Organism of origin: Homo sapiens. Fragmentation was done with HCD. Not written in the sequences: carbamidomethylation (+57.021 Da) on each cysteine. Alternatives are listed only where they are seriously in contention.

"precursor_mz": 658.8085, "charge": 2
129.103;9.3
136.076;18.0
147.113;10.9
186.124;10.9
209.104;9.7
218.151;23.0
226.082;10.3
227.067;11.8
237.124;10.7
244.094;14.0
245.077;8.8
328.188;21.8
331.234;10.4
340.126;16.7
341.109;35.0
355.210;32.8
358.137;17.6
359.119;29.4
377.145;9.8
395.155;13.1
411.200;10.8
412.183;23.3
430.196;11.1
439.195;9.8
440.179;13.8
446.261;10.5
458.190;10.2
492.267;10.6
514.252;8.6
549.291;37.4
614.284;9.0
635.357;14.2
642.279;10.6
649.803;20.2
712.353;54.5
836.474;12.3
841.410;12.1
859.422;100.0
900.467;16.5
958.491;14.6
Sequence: ENN[+0.9840]VFYGHHAK
Reliability: likely, 75%
Close rivals: EN[+0.9840]NVFYGHHAK, unlikely, 20%
Source protein: WD repeat-containing protein 1 (WDR1, O75083)
Position in protein: 524-534
Peak identities (best match): y_1-H2O 129.103; Y immonium 136.076; y_1 147.113; int. HA 209.104; y_2 218.151; b_2-H2O 226.082; b_2-NH3 227.067; b_2 244.094; b_3-H2O 341.109; y_3 355.210; b_3 359.119; a_4 430.196; b_4-H2O 440.179; b_4 458.190; y_4 492.267; y_5 549.291; prec-H2O^2 649.803; y_6 712.353; y_7 859.422; y_8 958.491